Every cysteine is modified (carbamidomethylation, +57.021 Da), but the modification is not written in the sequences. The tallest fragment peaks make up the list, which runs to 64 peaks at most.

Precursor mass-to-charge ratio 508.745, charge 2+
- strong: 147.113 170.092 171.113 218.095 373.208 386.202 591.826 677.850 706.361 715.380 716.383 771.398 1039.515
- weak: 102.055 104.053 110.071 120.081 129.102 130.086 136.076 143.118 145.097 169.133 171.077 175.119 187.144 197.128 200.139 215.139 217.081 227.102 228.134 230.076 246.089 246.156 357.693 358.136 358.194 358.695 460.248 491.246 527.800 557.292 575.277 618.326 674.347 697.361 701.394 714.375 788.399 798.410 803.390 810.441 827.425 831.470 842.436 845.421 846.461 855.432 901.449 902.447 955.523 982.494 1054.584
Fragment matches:
175.119 → y1 +R
246.156 → y2 +A
460.248 → y4 +DV
575.277 → y5 +D
674.347 → y6 +V
771.398 → y7 +P
386.202 → y7++
902.447 → y8 +M
246.089 → b2 +NM
218.095 → a2
104.053 → imm M
Likeliest peptide: NMPVDDVAR
Match confidence: firm, 99%
Modifications: none; Elemental formula: C41H69N13O15S; Monoisotopic mass: 1015.4757 Da; Explained intensity: 21%; Backbone bonds with an ion: 7 of 8; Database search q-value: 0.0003

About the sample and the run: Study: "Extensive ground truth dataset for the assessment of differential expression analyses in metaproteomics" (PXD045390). Enzyme used for proteolysis: trypsin. Spectra were recorded on Orbitrap Exploris 480 using HCD fragmentation.